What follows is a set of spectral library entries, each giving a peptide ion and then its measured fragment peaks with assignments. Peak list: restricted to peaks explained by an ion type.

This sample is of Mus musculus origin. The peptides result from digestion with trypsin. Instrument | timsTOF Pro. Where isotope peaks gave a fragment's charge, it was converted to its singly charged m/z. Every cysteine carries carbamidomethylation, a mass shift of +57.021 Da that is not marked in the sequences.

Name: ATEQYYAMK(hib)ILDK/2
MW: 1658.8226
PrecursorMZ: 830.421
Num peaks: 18
375.225 79 y3
488.311 51 y4
565.258 43 a5
576.221 13 b5-NH3
593.257 115 b5
702.440 112 y5
738.309 21 b6-H2O
827.356 33 b7
833.481 171 y6
904.516 178 y7
958.410 13 b8
1067.586 248 y8
1230.646 19 y9
1285.608 40 b10
1398.685 17 b11
1470.729 34 y11-NH3
1487.733 62 y11
1659.832 999 precursor
Est. probability: 0.90